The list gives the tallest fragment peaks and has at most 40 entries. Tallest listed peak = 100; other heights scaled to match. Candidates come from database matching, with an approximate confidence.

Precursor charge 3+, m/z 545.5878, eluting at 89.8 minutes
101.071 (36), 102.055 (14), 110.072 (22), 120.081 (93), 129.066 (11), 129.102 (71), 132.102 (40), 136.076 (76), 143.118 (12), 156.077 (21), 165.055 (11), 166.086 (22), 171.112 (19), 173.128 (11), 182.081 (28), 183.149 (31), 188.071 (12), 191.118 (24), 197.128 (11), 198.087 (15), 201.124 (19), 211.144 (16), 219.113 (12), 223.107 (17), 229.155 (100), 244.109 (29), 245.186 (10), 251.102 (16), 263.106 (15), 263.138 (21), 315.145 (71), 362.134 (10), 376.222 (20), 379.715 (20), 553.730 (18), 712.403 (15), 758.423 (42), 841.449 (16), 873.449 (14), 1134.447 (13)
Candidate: YSEADASHC[+57.0215]IQQIL (0.90)
Modified residues: carbamidomethylation on C9 | Monoisotopic mass: 1633.7406 Da | Explained intensity: 24% | Backbone bonds with an ion: 4 of 13 | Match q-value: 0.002 | Neutral mass: 1633.742 Da | Stretches of unproven order: Y1-S2, E3-I10
Ions assigned:
imm(Y) 136.076
y(1)+ 132.102
imm(Q) 101.071
imm(H) 110.072
a(2)+ 223.107
b(2)+ 251.102
imm(E) 102.055
b(10)+ 1134.447
b(3)-H2O+ 362.134
y(2)+ 245.186

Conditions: Organism(s): Homo sapiens. The protease here was chymotrypsin. Note that the data were acquired on Q Exactive Plus with HCD fragmentation.